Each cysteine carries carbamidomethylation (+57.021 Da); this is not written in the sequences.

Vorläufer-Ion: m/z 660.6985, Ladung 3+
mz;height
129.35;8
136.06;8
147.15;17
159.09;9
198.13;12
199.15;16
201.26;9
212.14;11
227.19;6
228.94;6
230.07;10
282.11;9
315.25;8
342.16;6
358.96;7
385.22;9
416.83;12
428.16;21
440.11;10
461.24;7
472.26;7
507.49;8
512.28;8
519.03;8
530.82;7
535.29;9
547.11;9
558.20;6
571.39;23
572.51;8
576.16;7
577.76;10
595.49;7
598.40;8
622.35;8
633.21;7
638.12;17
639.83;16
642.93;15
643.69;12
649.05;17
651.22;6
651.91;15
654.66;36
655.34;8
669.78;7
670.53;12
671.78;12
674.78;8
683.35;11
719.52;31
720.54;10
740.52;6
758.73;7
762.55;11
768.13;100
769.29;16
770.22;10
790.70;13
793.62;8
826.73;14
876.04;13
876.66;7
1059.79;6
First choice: QTSEPGPLSADKVVVIPSR (fairly high, 90%)
Mods: none
Molecular formula: C86H146N24O29
Calculated monoisotopic mass: 1979.0688 Da
Precursor error: +2.5 ppm
Matched intensity: 36%
Bond coverage: 7 of 18
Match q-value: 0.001
Peak assignments: {"212.14": "b2-H2O", "230.07": "b2", "342.16": "y3-NH3", "428.16": "b4-H2O", "461.24": "y13 3+", "472.26": "y4", "571.39": "y5", "572.51": "y5 M+1", "654.66": "p-H2O 3+", "670.53": "y6", "719.52": "y14 2+", "768.13": "y15 2+", "876.04": "y17 2+"}

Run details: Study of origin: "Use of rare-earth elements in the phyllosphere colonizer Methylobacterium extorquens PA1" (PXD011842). The sample material stems from Methylorubrum extorquens PA1. Sample details: strain: PA1; material: bacterial cells. Peptides were generated by digestion with trypsin. The spectra come from Orbitrap Fusion, and fragmentation was by HCD. MS2 resolution: low (0.5 m/z tolerance).